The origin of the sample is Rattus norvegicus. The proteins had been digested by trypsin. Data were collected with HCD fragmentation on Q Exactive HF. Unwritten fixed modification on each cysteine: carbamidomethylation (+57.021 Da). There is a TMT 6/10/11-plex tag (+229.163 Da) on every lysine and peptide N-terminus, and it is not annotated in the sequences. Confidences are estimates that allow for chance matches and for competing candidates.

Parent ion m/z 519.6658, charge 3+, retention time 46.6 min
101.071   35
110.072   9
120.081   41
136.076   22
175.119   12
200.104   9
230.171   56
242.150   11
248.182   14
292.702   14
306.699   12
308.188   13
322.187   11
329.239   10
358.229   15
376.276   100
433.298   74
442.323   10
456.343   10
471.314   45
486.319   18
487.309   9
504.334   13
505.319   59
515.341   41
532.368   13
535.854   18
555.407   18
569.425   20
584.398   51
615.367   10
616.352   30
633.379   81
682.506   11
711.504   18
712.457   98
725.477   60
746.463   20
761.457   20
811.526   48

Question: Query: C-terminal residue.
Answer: Lysine [K].

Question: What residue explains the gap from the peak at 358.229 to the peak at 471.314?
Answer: Delta = 113.085; match: leucine or isoleucine (L/I) (residue mass 113.084).

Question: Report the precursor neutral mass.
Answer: Subtract 1.00728 from the m/z and multiply the result by 3: 1555.976 Da.

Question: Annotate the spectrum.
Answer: 101.071 [imm(Q)], 230.171 [tag ion], 242.150 [int(LQ)], 308.188 [y3-H2O^2+], 358.229 [b1], 376.276 [y1], 471.314 [b2], 487.309 [y2-H2O], 505.319 [y2], 584.398 [b3], 615.367 [y3-H2O], 616.352 [y3-NH3], 633.379 [y3], 712.457 [b4], 746.463 [y4], 811.526 [b5]

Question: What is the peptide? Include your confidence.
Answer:
1. QLLQVIQEK, 0.99